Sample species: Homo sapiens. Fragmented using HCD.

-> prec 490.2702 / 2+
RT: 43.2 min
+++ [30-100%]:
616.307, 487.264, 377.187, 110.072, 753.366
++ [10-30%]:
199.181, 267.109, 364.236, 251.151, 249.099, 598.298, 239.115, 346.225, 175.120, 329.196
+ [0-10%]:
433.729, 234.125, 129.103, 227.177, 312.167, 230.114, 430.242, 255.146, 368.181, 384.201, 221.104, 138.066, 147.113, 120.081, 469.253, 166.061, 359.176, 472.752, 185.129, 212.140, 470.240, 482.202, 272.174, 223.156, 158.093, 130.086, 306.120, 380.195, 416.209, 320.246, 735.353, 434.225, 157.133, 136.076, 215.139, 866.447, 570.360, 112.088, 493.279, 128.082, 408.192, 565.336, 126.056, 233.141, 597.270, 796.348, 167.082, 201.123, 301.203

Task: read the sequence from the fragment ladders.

For precursor m/z 490.2702 and charge 2+: neutral mass 978.526 Da.

y ladder as read from the C-terminus, with water plus a proton (19.018) as the base:
y1 175.120: +156.102 = R
y2 272.174: +97.054 = P
y3 329.196: +57.022 = G
y4 430.242: +101.046 = T
y5 487.264: +57.022 = G
y6 616.307: +129.043 = E
y7 753.366: +137.059 = H
y8 866.447: +113.081 = L/I
Gap from the last y ion to MH+: 113.09 = L/I

b ions read from the N-terminal end; the starting point is a proton (1.007):
b2 227.177: +226.170 = a gap consistent with L/I + L/I
b3 364.236: +137.059 = H
b4 493.279: +129.043 = E

The spectrum is assigned to LLHEGTGPR, calculated mass 978.525 Da. These steps cannot tell L from I.

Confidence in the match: very high, 99%
Interpreted peaks: 110.072 [H immonium] | 112.088 [R-NH3 immonium] | 158.093 [y1-NH3] | 175.120 [y1] | 199.181 [a2] | 223.156 [int. LH-CO] | 227.177 [b2] | 239.115 [int. HE-CO] | 249.099 [int. HE-H2O] | 251.151 [int. LH] | 255.146 [y2-NH3] | 267.109 [int. HE] | 272.174 [y2] | 312.167 [y3-NH3] | 329.196 [y3] | 346.225 [b3-H2O] | 364.236 [b3] | 368.181 [y7-H2O 2+] | 377.187 [y7 2+] | 380.195 [int. LHE] | 430.242 [y4] | 433.729 [y8 2+] | 469.253 [y5-H2O] | 470.240 [y5-NH3] | 487.264 [y5] | 493.279 [b4] | 598.298 [y6-H2O] | 616.307 [y6] | 735.353 [y7-H2O] | 753.366 [y7] | 866.447 [y8]